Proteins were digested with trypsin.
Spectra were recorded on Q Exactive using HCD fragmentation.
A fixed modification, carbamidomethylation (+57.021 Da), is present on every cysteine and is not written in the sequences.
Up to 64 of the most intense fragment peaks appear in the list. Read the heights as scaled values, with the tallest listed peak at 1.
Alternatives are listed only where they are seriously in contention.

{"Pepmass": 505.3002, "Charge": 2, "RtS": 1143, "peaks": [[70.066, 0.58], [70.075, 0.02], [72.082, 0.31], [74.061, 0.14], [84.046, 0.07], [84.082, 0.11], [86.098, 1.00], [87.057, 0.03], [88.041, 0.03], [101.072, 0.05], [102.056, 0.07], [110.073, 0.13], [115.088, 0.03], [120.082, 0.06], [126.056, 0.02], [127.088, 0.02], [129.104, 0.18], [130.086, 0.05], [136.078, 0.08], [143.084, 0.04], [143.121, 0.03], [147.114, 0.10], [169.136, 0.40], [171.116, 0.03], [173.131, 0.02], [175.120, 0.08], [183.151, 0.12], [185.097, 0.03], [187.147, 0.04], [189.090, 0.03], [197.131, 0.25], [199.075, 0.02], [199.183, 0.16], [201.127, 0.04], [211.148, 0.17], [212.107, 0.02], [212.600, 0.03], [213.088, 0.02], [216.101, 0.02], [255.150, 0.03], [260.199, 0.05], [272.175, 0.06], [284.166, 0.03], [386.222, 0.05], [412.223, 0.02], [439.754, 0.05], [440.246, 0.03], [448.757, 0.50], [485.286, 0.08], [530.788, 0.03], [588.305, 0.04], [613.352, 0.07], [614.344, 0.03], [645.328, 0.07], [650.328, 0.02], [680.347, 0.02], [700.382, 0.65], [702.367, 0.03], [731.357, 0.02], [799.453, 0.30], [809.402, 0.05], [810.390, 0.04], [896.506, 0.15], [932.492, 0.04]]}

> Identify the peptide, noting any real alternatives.
IPVSQVNPR
Confidence: confident, 99%

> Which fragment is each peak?
70.066 -> immonium P | 72.082 -> immonium V | 84.046 -> immonium Q-NH3 | 86.098 -> immonium L/I | 87.057 -> immonium N | 101.072 -> immonium Q | 169.136 -> internal-PV-CO | 175.120 -> y1 | 183.151 -> a2 | 197.131 -> internal-PV | 211.148 -> b2 | 212.107 -> internal-NP | 216.101 -> internal-SQ | 255.150 -> y2-NH3 | 272.175 -> y2 | 284.166 -> internal-PVS | 386.222 -> y3 | 412.223 -> internal-PVSQ | 439.754 -> y8-H2O^2+ | 440.246 -> y8-NH3^2+ | 448.757 -> y8^2+ | 485.286 -> y4 | 613.352 -> y5 | 700.382 -> y6 | 799.453 -> y7 | 896.506 -> y8